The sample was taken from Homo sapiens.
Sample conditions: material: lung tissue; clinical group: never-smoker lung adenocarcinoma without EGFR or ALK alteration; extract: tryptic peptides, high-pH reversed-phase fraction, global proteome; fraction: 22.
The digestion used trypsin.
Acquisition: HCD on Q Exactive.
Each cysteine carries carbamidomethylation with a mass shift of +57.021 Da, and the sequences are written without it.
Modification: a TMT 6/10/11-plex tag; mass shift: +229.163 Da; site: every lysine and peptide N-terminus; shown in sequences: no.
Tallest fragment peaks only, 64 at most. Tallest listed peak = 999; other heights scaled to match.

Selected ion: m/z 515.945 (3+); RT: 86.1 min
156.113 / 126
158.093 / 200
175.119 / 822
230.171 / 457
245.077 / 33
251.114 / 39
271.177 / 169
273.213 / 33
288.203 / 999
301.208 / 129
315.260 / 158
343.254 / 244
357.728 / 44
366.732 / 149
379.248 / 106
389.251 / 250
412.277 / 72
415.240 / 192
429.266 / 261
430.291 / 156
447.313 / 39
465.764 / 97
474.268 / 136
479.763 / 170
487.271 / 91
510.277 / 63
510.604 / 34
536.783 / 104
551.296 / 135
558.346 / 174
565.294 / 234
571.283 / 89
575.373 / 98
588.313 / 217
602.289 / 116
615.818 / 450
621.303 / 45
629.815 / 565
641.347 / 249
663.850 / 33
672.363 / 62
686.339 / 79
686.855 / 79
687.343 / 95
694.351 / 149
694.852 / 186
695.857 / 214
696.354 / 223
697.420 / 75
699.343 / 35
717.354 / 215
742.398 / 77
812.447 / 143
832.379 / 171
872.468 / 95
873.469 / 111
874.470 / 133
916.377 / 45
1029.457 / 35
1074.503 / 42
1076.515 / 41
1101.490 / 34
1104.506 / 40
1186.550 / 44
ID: ISQRDENGELR
Confidence: very high
Alternatives: none close
Modifications: only the fixed ones
Explained intensity: 60%
Backbone bonds with an ion: 10 of 10
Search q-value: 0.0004
Organism: Homo sapiens
Identified fragments:
* 175.12 = y1
* 288.20 = y2
* 474.27 = y4
* 588.31 = y5
* 717.35 = y6
* 832.38 = y7
* 602.29 = y10++
* 343.25 = b1
* 430.29 = b2
* 558.35 = b3
* 357.73 = b4++
* 415.24 = b5++
* 479.76 = b6++
* 536.78 = b7++
* 565.29 = b8++
* 629.82 = b9++
* 158.09 = y1-NH3
* 271.18 = y2-NH3
* 571.28 = y5-NH3
* 699.34 = y6-H2O
* 1186.55 = y10-NH3
* 412.28 = b2-H2O
* 697.42 = b4-NH3
* 812.45 = b5-NH3
* 621.30 = b9-NH3++
* 315.26 = a1
* 245.08 = int. DE
* 230.17 = intact tag